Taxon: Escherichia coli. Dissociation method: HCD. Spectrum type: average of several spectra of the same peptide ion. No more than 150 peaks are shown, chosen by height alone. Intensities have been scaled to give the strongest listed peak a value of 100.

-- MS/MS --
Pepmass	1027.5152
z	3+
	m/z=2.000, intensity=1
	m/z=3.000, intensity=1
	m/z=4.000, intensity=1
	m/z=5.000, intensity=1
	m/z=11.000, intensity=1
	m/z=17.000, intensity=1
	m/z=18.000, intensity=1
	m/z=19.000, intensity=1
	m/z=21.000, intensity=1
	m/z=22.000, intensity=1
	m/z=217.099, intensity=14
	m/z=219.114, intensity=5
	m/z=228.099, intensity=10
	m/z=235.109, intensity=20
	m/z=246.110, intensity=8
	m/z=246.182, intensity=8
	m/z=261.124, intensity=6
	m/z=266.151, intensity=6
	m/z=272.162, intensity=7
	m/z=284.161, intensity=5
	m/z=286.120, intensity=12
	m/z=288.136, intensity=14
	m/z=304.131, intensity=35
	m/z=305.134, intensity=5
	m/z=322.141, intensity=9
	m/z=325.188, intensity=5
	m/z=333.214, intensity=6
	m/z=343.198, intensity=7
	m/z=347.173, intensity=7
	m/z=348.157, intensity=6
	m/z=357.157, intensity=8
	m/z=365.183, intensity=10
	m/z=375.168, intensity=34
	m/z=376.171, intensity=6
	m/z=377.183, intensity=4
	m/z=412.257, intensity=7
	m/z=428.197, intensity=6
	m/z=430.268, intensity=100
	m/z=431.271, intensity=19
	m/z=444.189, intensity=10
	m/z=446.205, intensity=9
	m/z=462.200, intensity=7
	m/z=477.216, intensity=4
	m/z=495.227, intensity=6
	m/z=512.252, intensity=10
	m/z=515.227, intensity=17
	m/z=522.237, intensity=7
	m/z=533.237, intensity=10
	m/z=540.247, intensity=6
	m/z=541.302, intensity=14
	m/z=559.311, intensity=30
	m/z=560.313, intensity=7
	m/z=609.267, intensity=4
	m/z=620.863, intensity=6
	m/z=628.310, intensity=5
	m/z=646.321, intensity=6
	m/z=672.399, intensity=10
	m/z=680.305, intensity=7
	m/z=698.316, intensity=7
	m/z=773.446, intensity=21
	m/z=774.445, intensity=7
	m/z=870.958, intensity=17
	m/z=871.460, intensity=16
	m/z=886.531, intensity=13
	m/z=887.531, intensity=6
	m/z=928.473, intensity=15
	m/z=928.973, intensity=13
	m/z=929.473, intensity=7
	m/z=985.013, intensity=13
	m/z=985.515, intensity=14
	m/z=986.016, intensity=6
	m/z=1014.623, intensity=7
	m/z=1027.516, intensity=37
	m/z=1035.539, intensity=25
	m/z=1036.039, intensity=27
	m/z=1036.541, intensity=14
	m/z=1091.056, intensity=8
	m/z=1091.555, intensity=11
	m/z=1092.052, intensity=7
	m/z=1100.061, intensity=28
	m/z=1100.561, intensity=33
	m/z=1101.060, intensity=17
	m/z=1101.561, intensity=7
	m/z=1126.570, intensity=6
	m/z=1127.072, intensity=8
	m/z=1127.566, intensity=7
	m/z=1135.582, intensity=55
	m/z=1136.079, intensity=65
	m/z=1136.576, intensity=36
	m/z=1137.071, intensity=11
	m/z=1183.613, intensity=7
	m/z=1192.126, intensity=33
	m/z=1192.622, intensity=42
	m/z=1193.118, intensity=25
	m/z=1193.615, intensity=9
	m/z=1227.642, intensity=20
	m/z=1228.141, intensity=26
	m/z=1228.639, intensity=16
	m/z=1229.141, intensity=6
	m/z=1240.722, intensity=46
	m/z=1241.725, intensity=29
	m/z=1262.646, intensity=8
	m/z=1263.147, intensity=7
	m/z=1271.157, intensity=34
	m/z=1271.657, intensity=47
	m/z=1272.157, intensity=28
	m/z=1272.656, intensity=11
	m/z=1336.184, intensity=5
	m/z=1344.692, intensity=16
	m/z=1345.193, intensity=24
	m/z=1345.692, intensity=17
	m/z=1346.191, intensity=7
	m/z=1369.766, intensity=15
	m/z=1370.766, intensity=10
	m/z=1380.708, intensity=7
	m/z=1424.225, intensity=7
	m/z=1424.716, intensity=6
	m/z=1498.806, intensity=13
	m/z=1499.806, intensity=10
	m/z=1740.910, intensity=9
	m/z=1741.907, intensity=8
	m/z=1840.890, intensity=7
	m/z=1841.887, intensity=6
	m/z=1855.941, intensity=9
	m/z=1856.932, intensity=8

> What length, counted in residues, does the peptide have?
28 amino acid residues.

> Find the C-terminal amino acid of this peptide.
K = lysine.

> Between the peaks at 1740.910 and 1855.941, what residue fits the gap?
The step is 115.031; aspartate (D) has residue mass 115.027 and matches it.

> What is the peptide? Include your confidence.
FSSAFSALAETLDNQEEPEKLTIEPSVK
ID confidence: 99%

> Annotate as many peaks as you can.
246.182 = y2, 333.214 = y3, 430.268 = y4, 559.311 = y5, 672.399 = y6, 773.446 = y7, 886.531 = y8, 1014.623 = y9, 1240.722 = y11, 620.863 = y11 2+, 1369.766 = y12, 1498.806 = y13, 1740.910 = y15, 870.958 = y15 2+, 1855.941 = y16, 928.473 = y16 2+, 985.013 = y17 2+, 1035.539 = y18 2+, 1100.061 = y19 2+, 1135.582 = y20 2+, 1192.126 = y21 2+, 1227.642 = y22 2+, 1271.157 = y23 2+, 1344.692 = y24 2+, 235.109 = b2, 322.141 = b3, 540.247 = b5, 698.316 = b7, 412.257 = y4-H2O, 541.302 = y5-H2O, 1091.056 = y19-H2O 2+, 1126.570 = y20-H2O 2+, 1183.613 = y21-NH3 2+, 1262.646 = y23-NH3 2+, 1336.184 = y24-NH3 2+, 217.099 = b2-H2O, 304.131 = b3-H2O, 375.168 = b4-H2O, 522.237 = b5-H2O, 609.267 = b6-H2O, 680.305 = b7-H2O, 512.252 = a5, 1027.516 = prec 3+, 219.114 = internal AF, 228.099 = internal SSA-H2O, 246.110 = internal SSA, 266.151 = internal PSV-H2O, 272.162 = internal SAL, 284.161 = internal PSV, 343.198 = internal SALA, 377.183 = internal AFSA, 305.134 = b3-H2O iso1, 376.171 = b4-H2O iso1, 431.271 = y4 iso1, 560.313 = y5 iso1, 774.445 = y7 iso1, 871.460 = y15 2+ iso1, 887.531 = y8 iso1, 928.973 = y16 2+ iso1, 929.473 = y16 2+ iso2, 985.515 = y17 2+ iso1, 986.016 = y17 2+ iso2, 1036.039 = y18 2+ iso1, 1036.541 = y18 2+ iso2, 1091.555 = y19-H2O 2+ iso1, 1092.052 = y19-H2O 2+ iso2, 1100.561 = y19 2+ iso1, 1101.060 = y19 2+ iso2, 1101.561 = y19 2+ iso3, 1127.072 = y20-H2O 2+ iso1, 1127.566 = y20-H2O 2+ iso2, 1136.079 = y20 2+ iso1, 1136.576 = y20 2+ iso2, 1137.071 = y20 2+ iso3, 1192.622 = y21 2+ iso1, 1193.118 = y21 2+ iso2, 1193.615 = y21 2+ iso3, 1228.141 = y22 2+ iso1, 1228.639 = y22 2+ iso2, 1229.141 = y22 2+ iso3, 1241.725 = y11 iso1, 1263.147 = y23-NH3 2+ iso1, 1271.657 = y23 2+ iso1, 1272.157 = y23 2+ iso2, 1272.656 = y23 2+ iso3, 1345.193 = y24 2+ iso1, 1345.692 = y24 2+ iso2, 1346.191 = y24 2+ iso3, 1370.766 = y12 iso1, 1499.806 = y13 iso1, 1741.907 = y15 iso1, 1856.932 = y16 iso1

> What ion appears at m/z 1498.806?
m/z: 1498.806 | Ion: y13 | Description: the last 13 residues (EEPEKLTIEPSVK), charge 1+